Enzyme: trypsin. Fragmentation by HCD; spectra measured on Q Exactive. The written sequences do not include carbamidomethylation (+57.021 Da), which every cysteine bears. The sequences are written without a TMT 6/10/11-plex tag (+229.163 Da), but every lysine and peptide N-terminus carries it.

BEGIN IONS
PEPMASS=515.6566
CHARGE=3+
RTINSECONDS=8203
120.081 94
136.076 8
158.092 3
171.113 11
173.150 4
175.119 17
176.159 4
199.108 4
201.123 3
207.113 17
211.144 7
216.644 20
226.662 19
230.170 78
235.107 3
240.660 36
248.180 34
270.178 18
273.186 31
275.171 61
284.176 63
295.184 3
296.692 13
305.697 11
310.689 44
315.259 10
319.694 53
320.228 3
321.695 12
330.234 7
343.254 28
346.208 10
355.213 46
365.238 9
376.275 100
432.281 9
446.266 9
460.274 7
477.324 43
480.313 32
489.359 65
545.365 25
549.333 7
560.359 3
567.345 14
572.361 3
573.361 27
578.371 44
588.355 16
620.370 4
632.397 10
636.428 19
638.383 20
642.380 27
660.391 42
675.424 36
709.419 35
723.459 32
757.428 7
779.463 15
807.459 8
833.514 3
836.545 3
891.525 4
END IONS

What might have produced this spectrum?
IHSAALSFLK (99%)

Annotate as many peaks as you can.
mz,ion
376.275,y_1
489.359,y_2
636.428,y_3
723.459,y_4
836.545,y_5
343.254,b_1
480.313,b_2
240.660,b_2^2
567.345,b_3
284.176,b_3^2
638.383,b_4
319.694,b_4^2
709.419,b_5
355.213,b_5^2
549.333,b_3-H2O
275.171,b_3-H2O^2
620.370,b_4-H2O
310.689,b_4-H2O^2
346.208,b_5-H2O^2
891.525,b_7-H2O
446.266,b_7-H2O^2
315.259,a_1
201.123,int LS
207.113,int SF-CO
235.107,int SF
120.081,immonium F
230.170,tag ion

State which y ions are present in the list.
y1, y2, y3, y4 and y5.

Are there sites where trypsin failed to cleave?
It has none.

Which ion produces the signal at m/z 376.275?
m/z 376.275 is assigned as y_1, that is, the last residue (K), charge 1+.

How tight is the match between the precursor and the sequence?
Theoretical m/z 515.6570; mass error -0.8 ppm.